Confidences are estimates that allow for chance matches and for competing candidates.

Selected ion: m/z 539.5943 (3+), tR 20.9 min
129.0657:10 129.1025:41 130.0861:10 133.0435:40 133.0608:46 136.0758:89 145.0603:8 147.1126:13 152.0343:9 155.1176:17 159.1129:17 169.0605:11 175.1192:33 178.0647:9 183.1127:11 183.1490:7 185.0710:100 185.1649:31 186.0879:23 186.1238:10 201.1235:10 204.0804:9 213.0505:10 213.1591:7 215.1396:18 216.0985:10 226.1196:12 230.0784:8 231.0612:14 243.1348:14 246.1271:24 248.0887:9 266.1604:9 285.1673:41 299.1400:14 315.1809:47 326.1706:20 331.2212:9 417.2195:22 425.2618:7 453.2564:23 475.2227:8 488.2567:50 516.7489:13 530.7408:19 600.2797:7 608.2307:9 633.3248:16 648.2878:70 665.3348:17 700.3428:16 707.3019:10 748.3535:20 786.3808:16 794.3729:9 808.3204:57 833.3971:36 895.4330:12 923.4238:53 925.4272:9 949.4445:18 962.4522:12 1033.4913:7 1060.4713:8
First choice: RQPAPDEEHVPLDN, firm
Theoretical neutral mass: 1615.7590 Da | Precursor mass error: +1.2 ppm | Backbone bonds with an ion: 8 of 13 | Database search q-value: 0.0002 | Residues the ladder does not order: R1-Q2, P3-A4, P5-D6, V10-L12
Annotated peaks: {"133.0608": "y1", "230.0784": "y2-H2O", "231.0612": "y2-NH3", "248.0887": "y2", "285.1673": "b2", "425.2618": "a4", "453.2564": "b4", "530.7408": "b9²⁺", "665.3348": "b6", "794.3729": "b7", "923.4238": "b8", "1060.4713": "b9"}

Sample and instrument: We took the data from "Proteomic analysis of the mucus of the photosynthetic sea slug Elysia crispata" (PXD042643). In terms of species, the sample is from Elysia crispata. Sample conditions: material: mucus; time: adult. Protease for the digest: trypsin. Which instrument and fragmentation? Q Exactive and HCD.